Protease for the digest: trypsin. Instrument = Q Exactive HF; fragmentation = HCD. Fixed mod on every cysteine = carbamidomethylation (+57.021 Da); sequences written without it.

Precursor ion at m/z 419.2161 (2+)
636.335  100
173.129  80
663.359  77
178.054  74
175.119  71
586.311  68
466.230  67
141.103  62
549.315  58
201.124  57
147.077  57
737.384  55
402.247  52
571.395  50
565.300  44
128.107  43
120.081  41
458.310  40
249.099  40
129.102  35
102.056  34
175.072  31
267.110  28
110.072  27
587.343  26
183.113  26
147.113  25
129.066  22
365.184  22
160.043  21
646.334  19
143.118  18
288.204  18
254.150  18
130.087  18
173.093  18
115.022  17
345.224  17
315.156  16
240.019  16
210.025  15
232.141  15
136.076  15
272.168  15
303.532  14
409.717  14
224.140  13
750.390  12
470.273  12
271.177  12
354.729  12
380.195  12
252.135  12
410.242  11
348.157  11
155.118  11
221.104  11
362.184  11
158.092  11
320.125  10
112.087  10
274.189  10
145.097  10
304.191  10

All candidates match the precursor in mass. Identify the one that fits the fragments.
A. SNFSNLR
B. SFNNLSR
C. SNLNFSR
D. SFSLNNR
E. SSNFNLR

It's E: SSNFNLR.

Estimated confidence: confident, 99%
Annotated peaks:
ion	m/z
y1	175.12
y2	288.20
y3	402.25
y4	549.32
y5	663.36
y6	750.39
b2	175.07
y1-NH3	158.09
y2-NH3	271.18
y5-NH3	646.33
a2	147.08
imm(R-NH3)	112.09
imm(F)	120.08